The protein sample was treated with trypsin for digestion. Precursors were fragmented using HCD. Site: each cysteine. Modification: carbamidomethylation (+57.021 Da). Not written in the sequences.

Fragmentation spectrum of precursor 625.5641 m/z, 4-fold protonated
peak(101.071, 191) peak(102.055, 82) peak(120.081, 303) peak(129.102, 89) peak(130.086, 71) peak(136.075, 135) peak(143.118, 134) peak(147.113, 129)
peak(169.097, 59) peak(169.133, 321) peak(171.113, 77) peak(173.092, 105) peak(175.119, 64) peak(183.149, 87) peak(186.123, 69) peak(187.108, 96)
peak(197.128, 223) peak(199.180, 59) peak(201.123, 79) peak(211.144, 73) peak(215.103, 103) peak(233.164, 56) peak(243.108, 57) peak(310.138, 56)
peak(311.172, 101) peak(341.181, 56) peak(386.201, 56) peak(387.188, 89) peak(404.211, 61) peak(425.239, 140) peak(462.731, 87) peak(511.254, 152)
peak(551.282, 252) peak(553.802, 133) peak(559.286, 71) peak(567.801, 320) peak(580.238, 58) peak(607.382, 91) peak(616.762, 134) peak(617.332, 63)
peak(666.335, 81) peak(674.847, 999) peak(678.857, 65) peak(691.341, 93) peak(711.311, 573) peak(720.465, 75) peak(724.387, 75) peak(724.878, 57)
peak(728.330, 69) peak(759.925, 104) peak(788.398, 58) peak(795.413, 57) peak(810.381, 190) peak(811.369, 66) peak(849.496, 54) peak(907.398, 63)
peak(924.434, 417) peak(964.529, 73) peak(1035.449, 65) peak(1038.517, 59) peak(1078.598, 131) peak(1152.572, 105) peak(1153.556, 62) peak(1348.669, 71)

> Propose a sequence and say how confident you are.
PVNTFVHEPLVDVQNVCFQEK [99%]

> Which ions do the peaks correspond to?
101.071: imm Q
102.055: imm E
120.081: imm F
129.102: y1-H2O
130.086: y1-NH3
147.113: y1
169.133: a2
183.149: internal PL-CO
187.108: internal VD-CO
197.128: b2
211.144: internal PL
215.103: internal VD
243.108: internal QN
311.172: b3
386.201: y3-H2O
387.188: y3-NH3
404.211: y3
425.239: internal PLVD
462.731: b8²⁺
511.254: b9²⁺
551.282: y4
559.286: b5
567.801: b10²⁺
617.332: b11²⁺
666.335: b12-NH3²⁺
674.847: b12²⁺
711.311: y5
724.387: b13²⁺
795.413: b7
810.381: y6
907.398: y7-NH3
924.434: y7
1035.449: y8-NH3
1348.669: b12

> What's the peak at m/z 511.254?
m/z 511.254, ion b9²⁺, the first 9 residues (PVNTFVHEP), charge 2+.